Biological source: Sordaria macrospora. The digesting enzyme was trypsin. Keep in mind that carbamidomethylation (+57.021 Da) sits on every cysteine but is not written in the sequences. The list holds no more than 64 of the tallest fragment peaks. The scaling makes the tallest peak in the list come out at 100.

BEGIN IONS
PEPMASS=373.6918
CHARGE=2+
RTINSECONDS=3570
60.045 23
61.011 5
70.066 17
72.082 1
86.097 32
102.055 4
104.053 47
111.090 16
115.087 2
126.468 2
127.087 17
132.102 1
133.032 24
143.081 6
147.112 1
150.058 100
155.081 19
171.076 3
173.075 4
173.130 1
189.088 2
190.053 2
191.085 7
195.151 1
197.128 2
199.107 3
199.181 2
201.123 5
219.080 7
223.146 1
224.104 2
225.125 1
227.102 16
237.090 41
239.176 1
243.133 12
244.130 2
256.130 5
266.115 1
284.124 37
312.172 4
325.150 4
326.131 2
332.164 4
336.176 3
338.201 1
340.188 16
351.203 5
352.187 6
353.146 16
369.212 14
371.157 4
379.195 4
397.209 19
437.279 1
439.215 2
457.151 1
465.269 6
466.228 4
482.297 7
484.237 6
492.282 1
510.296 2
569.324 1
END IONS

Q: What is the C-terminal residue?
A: Methionine, symbol M.

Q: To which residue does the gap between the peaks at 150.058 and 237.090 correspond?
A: Subtraction gives 87.032, which matches the residue mass of serine (S) (87.032).

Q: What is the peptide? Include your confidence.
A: GPELLSM
Assignment confidence: very likely
Runners-up: n/a

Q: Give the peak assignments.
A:
y1	150.058
y2	237.090
b2	155.081
b3	284.124
b4	397.209
b5	510.296
y2-H2O	219.080
y3-H2O	332.164
b3-H2O	266.115
b4-H2O	379.195
b5-H2O	492.282
a2	127.087
a3	256.130
a4	369.212
a5	482.297
internal LS-CO	173.130
internal PE-CO	199.107
internal LS	201.123
internal EL-H2O	225.125
internal PE	227.102
internal EL	243.133
internal PEL	340.188
imm(S)	60.045
imm(P)	70.066
imm(L/I)	86.097
imm(E)	102.055
imm(M)	104.053

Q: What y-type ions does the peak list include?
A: y1 and y2.

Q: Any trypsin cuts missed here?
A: No.